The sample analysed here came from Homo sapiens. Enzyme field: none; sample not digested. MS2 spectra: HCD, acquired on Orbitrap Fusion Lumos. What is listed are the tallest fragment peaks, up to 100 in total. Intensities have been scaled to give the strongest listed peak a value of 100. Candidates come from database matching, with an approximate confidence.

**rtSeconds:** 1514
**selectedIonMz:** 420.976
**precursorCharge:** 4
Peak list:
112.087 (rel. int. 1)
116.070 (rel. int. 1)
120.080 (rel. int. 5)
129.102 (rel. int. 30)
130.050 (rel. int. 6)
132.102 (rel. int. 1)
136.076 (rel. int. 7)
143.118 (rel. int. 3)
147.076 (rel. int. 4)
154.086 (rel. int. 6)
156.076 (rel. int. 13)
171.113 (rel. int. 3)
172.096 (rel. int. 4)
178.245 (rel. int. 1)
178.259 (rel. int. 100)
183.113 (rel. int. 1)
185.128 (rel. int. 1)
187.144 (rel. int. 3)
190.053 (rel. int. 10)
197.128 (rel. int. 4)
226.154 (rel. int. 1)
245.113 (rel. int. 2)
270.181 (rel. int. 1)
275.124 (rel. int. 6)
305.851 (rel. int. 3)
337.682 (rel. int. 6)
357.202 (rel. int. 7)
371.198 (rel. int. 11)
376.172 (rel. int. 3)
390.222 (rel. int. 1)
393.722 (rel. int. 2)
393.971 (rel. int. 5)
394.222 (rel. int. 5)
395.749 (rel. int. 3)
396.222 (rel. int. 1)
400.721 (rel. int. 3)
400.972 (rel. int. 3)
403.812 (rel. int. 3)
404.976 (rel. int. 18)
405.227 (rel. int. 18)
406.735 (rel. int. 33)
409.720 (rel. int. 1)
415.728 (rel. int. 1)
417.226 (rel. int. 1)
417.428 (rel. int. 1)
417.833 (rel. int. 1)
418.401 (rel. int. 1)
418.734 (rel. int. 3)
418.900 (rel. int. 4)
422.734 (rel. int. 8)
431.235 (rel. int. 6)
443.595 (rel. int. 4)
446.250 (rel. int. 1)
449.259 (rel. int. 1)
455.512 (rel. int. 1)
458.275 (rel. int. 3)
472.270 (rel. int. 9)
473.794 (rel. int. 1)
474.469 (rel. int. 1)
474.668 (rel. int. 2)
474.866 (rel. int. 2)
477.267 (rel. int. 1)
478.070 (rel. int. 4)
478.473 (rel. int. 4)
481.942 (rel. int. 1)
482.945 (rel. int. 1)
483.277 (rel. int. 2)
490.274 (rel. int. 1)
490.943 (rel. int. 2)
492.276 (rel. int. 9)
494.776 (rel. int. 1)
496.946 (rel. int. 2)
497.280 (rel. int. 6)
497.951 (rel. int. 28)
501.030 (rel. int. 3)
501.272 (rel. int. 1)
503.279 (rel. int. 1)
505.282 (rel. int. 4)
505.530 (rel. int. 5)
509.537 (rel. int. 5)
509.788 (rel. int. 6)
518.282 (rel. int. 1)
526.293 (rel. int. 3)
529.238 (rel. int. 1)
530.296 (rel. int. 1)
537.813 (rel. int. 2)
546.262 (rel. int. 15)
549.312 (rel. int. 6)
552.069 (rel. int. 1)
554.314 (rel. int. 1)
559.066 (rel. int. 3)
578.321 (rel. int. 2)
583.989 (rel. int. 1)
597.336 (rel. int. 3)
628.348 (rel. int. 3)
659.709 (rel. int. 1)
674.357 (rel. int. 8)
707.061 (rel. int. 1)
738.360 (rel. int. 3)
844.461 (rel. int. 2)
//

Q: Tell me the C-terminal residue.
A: Glutamine (Q).

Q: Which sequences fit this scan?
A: (+42.01)-M(+15.99)YRTKVGLKDRQQ
Probability correct: 0.99

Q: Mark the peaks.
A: 112.087: imm. R-NH3 | 130.050: y1-NH3 | 136.076: imm. Y | 147.076: y1 | 190.053: b1 | 270.181: internal VGL | 337.682: y5++ | 394.222: y6++ | 404.976: precursor-CH4SO++++ | 405.227: precursor-CH4SO++++ iso1 | 422.734: y7++ | 431.235: y3 | 443.595: y11+++ | 472.270: y8++ | 497.951: y12+++ | 529.238: y4-NH3 | 546.262: y4 | 549.312: internal YRTK | 578.321: y10-NH3++ | 674.357: y5 | 738.360: b5 | 844.461: y7

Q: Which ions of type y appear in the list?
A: y1, y3, y4, y5, y6, y7, y8, y11 and y12.